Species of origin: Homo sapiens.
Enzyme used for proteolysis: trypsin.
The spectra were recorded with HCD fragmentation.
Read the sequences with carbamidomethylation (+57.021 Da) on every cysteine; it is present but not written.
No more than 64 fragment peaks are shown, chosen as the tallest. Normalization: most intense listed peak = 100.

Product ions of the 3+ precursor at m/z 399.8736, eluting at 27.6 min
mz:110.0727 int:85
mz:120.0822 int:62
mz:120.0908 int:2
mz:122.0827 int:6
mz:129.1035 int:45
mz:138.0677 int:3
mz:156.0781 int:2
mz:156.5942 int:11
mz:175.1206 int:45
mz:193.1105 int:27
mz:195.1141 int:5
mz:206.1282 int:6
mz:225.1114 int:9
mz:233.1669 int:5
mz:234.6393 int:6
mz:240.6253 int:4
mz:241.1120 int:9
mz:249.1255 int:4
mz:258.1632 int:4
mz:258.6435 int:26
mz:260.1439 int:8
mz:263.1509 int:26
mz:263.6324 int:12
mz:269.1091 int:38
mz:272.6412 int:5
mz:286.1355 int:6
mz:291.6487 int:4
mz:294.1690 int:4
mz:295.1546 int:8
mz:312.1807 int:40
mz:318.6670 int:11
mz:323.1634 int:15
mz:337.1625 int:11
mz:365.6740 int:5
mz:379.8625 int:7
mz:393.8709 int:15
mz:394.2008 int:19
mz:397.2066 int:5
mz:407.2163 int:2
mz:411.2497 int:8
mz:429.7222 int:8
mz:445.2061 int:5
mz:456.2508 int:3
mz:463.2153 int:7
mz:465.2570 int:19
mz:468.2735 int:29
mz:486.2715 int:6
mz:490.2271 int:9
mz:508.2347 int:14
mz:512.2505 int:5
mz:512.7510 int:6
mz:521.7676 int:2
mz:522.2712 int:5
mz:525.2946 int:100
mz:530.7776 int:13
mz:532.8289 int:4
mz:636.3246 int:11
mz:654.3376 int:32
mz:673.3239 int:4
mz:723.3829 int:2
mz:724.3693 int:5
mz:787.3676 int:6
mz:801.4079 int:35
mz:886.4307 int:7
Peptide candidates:
* HMKFEGGVHR: confident
Modified residues: none
Molecular formula: C52H80N18O13S
Calculated monoisotopic mass: 1196.5873 Da
Matched intensity: 75%
Bond coverage: 9 of 9
Protein: Peptide chain release factor 1-like, mitochondrial (MTRF1L, Q9UGC7)
Protein positions: 192-201
Taxon: Homo sapiens
Neutral mass: 1196.599 Da
Order not shown by the fragments: none
Fragment assignments: 175.1206 (y1), 312.1807 (y2), 156.5942 (y2++), 411.2497 (y3), 206.1282 (y3++), 468.2735 (y4), 234.6393 (y4++), 525.2946 (y5), 263.1509 (y5++), 654.3376 (y6), 801.4079 (y7), 465.2570 (y8++), 530.7776 (y9++), 269.1091 (b2), 397.2066 (b3), 272.6412 (b4++), 673.3239 (b5), 337.1625 (b5++), 365.6740 (b6++), 787.3676 (b7), 886.4307 (b8), 512.2505 (b9++), 294.1690 (y2-H2O), 295.1546 (y2-NH3), 636.3246 (y6-H2O), 318.6670 (y6-H2O++), 456.2508 (y8-H2O++), 521.7676 (y9-H2O++), 263.6324 (b4-H2O++), 241.1120 (a2), 393.8709 (p-H2O+++), 394.2008 (p-NH3+++), 260.1439 (int(MK)), 407.2163 (int(MKF)), 110.0727 (immonium H), 120.0822 (immonium F), 512.7510 (b9++ 13C)